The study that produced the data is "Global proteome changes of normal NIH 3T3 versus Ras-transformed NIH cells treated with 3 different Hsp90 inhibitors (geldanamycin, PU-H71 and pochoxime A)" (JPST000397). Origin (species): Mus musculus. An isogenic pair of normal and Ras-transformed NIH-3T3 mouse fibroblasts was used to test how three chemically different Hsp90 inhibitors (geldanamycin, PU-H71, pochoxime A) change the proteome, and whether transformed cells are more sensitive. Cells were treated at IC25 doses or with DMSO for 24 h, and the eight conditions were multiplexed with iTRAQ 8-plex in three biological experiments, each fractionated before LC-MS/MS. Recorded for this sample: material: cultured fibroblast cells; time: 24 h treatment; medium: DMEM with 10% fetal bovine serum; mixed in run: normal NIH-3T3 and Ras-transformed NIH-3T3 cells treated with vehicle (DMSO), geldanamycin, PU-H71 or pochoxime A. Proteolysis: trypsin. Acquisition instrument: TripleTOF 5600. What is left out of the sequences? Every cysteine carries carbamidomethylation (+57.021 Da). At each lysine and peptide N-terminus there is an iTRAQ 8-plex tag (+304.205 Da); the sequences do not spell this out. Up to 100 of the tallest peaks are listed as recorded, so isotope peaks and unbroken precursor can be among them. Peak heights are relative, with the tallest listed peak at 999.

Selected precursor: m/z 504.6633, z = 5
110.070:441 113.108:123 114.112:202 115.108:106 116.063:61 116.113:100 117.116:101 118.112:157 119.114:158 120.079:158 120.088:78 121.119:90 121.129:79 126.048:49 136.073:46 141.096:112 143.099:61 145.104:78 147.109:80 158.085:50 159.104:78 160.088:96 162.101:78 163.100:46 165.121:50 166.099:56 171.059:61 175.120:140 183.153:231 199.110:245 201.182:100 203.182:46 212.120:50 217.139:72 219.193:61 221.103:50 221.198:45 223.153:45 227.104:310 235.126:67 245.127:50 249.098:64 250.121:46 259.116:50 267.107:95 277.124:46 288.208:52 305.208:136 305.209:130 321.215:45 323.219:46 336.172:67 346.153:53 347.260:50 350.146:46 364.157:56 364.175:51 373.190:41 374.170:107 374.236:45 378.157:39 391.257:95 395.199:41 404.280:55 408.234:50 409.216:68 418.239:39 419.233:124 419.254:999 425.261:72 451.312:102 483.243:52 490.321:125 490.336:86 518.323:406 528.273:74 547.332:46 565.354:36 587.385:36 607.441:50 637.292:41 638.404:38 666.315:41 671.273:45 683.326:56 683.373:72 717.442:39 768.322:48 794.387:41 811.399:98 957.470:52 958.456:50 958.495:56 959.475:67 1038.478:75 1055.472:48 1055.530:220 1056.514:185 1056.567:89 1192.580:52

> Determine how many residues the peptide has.
The peptide has 18 residues.

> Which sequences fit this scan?
NVPLPEFPEHPFQEEHLR, very high

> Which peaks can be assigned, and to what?
y_1 = 175.120, y_2 = 288.208, y_3 = 425.261, y_6 = 811.399, y_7 = 958.456, y_8 = 1055.530, y_8^2 = 528.273, y_9 = 1192.580, b_1 = 419.254, b_2 = 518.323, y_3-NH3 = 408.234, y_5-NH3 = 666.315, y_6-NH3 = 794.387, y_8-NH3 = 1038.478, a_1 = 391.257, a_2 = 490.336, a_3 = 587.385, internal PFQ = 373.190, internal PEF = 374.170, Imm-H = 110.070, intact tag = 305.209, tag reporter = 113.108, tag reporter = 114.112, tag reporter = 115.108, tag reporter = 116.113, tag reporter = 117.116, tag reporter = 118.112, tag reporter = 119.114, tag reporter = 121.119

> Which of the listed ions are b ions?
b1 and b2.

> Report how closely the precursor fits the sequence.
The calculated m/z is 504.6655, so the error is -4.4 ppm.

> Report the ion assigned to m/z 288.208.
The ion y_2 gives the peak at m/z 288.208; it corresponds to the last 2 residues (LR), charge 1+.

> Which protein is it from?
Insulin-degrading enzyme (Ide, Q9JHR7), residues 282 to 299.